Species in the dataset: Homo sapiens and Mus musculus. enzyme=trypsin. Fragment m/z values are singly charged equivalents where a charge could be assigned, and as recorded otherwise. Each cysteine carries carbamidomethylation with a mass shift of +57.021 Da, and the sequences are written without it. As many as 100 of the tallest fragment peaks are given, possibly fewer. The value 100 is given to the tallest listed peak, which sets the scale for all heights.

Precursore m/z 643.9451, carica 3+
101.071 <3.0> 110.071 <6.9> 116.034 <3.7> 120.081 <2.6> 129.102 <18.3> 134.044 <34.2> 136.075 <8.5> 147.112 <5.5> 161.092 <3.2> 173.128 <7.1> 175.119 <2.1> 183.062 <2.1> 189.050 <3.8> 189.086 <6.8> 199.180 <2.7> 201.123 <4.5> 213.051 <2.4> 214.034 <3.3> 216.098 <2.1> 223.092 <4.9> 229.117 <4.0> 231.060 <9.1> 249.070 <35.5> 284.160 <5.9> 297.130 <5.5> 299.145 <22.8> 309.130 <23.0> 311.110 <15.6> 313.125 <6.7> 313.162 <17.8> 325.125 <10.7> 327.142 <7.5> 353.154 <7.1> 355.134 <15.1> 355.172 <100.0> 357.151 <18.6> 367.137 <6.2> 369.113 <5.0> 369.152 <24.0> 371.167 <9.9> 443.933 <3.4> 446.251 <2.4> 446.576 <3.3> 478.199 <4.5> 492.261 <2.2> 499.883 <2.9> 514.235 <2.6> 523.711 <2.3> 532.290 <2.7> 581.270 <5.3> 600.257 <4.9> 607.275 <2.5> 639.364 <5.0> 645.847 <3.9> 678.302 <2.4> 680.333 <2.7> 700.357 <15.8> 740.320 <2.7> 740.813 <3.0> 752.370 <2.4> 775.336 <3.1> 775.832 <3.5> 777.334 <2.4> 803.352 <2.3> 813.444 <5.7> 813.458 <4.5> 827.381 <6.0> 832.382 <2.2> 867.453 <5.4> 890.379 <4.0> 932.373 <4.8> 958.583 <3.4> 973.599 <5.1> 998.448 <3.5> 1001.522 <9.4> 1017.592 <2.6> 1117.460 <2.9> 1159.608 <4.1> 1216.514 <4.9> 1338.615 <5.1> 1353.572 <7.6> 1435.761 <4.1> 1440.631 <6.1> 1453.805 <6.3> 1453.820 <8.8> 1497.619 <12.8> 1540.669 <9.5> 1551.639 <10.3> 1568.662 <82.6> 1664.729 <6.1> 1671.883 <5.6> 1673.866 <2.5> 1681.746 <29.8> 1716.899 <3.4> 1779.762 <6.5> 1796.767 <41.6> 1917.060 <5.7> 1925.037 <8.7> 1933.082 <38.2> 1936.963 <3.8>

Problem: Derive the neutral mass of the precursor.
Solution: It is 1928.813 Da, since (m/z − 1.00728) × 3 gives that value.

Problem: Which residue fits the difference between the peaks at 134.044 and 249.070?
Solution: That is a gap of 115.026, so it matches aspartate (D) (residue mass 115.027).

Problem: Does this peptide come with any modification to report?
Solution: Nope.

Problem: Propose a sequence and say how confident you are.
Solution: DDKHGSYENAVHSGALDD [firm, 99%]

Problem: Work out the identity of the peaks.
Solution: H immonium = 110.071, y1-H2O = 116.034, y1 = 134.044, Y immonium = 136.075, b2-H2O = 213.051, internal SGA = 216.098, b2 = 231.060, y2 = 249.070, internal HSGA = 353.154, b4-H2O = 478.199, b9²⁺ = 523.711, b14-H2O²⁺ = 740.320, b15-H2O²⁺ = 775.832, y15-H2O²⁺ = 777.334, b17-NH3²⁺ = 890.379, b8 = 932.373, y10 = 998.448, b11 = 1216.514, b12 = 1353.572, b14 = 1497.619, a15 = 1540.669, b15-NH3 = 1551.639, b15 = 1568.662, b16-NH3 = 1664.729, b16 = 1681.746, b17-NH3 = 1779.762, b17 = 1796.767

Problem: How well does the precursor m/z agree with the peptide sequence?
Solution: Calculation gives m/z 643.9452, hence an error of -0.1 ppm.

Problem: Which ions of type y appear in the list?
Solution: y1, y2 and y10.

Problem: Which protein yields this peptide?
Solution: T-complex protein 1 subunit alpha (Tcp1, P11983, Mus musculus), residues 539 to 556.

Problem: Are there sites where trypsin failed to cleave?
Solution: The number of missed sites is 1: after K3.